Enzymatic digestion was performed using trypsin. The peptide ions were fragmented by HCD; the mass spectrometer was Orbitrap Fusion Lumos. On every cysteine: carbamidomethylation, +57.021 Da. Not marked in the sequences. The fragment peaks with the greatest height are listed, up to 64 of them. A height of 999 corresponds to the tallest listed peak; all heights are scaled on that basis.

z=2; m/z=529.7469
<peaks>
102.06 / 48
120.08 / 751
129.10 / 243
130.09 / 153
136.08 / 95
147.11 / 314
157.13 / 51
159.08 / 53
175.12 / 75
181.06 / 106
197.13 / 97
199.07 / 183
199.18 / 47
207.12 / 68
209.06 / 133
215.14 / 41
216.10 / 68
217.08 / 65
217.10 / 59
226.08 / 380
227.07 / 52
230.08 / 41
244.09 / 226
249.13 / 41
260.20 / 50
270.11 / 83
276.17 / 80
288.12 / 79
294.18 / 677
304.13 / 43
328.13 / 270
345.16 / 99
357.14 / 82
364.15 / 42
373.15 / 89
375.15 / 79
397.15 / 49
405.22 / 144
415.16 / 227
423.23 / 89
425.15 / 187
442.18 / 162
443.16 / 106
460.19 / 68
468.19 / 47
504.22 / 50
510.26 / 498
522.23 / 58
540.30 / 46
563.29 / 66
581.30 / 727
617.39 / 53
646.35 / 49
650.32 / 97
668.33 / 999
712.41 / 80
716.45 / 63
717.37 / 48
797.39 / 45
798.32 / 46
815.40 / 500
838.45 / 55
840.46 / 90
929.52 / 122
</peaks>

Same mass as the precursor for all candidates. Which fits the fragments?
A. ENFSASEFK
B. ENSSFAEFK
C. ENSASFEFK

Final answer: A, ENFSASEFK.

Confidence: confident, 99%
Fragment assignments:
102.06,a1
120.08,immonium F
129.10,y1-H2O
130.09,y1-NH3
147.11,y1
159.08,internal SA
199.07,internal SE-H2O
216.10,a2
217.08,internal SE
226.08,b2-H2O
227.07,b2-NH3
244.09,b2
270.11,internal ASE-H2O
276.17,y2-H2O
288.12,internal ASE
294.18,y2
364.15,internal SEF
373.15,b3-H2O
375.15,internal SASE
405.22,y3-H2O
423.23,y3
460.19,b4-H2O
510.26,y4
563.29,y5-H2O
581.30,y5
650.32,y6-H2O
668.33,y6
797.39,y7-H2O
815.40,y7